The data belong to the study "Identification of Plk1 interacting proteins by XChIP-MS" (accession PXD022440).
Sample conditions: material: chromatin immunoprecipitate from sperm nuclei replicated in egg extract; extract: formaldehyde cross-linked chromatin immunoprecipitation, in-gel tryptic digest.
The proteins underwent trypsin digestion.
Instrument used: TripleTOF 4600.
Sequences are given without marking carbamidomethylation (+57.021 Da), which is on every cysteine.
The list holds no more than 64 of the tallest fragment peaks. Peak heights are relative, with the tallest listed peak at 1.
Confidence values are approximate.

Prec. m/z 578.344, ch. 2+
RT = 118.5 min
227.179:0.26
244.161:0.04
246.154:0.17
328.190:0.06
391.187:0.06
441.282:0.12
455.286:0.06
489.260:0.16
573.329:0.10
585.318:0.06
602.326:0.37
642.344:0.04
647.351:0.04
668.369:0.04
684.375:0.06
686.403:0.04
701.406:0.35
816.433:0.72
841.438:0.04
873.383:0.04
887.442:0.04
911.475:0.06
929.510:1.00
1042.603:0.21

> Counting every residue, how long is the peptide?
Length: 10 residues.

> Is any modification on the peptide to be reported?
No modification to report.

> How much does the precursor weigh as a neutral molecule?
1154.673 Da, which is the difference m/z − 1.00728 multiplied by 2.

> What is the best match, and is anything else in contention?
ILLDVLQDAR
Est. probability: 99%
Not ruled out: none

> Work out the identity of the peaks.
| m/z | ion |
|---|---|
| 227.179 | b2 |
| 246.154 | y2 |
| 328.190 | int(LDV) |
| 455.286 | b4 |
| 602.326 | y5 |
| 684.375 | y6-NH3 |
| 701.406 | y6 |
| 816.433 | y7 |
| 929.510 | y8 |
| 1042.603 | y9 |

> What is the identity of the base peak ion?
m/z 929.510 is identified as y8, representing the last 8 residues (LDVLQDAR), charge 1+.